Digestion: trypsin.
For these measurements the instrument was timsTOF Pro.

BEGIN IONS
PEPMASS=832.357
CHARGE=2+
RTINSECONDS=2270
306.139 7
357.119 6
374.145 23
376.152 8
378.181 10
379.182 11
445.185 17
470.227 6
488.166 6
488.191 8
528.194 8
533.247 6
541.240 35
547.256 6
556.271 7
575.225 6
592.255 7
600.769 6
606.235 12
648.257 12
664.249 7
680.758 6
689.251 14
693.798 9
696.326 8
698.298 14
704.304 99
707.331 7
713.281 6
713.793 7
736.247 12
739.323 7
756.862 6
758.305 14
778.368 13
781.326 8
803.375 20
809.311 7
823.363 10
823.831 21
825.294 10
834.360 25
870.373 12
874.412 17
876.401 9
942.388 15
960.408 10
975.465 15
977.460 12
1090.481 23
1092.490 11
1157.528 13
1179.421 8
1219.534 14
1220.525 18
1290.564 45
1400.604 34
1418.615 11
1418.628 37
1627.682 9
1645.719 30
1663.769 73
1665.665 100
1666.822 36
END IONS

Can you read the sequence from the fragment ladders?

Precursor record: m/z 832.357 | charge 2+ | neutral mass 1662.699 Da.

y series, reading in from the C-terminus, initial value water plus a proton (19.018):
y? 378.181: +359.163 = a gap that this step does not resolve
y? 541.240: +163.059 = Y
y? 704.304: +163.064 = Y
y? 803.375: +99.071 = V
y? 874.412: +71.037 = A
y? 975.465: +101.053 = T
y? 1090.481: +115.016 = D
y? 1219.534: +129.053 = E
y? 1290.564: +71.030 = A
y? 1418.628: +128.064 = Q
Delta mass, final y ion to intact peptide (MH+): 245.08 = a gap that may be M + N (this step gives no order)

b ladder, read from the N-terminal end, beginning with a proton (1.007):
b? 374.145: +373.138 = a gap that this step does not resolve
b? 445.185: +71.040 = A
b? 689.251: +244.066 = a gap that may be D + E (this step gives no order)
b? 960.408: +271.157 = a gap that this step does not resolve

Sequence with mass gaps: [245.08]QAEDTAVYY[359.163].

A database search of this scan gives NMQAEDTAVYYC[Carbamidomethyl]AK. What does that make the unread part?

NM weighs 245.083, for the gap of 245.08.
C[Carbamidomethyl]AK weighs 359.163, for the gap of 359.163.
Whole peptide: calculated 1662.702 Da, measured 1662.699.

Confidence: very strong, 99%
Labelled peaks: y5 = 704.304, y11 = 1290.564, y12 = 1418.628, y4 = 541.240, y12-H2O = 1400.604, b3 = 374.145, y9 = 1090.481, parent-NH3++ = 823.831, y6 = 803.375, b4 = 445.185, y7 = 874.412, b9-H2O = 942.388, y8 = 975.465, b6 = 689.251, y10 = 1219.534, y3 = 378.181, b9 = 960.408, parent-H2O++ = 823.363, b3-NH3 = 357.119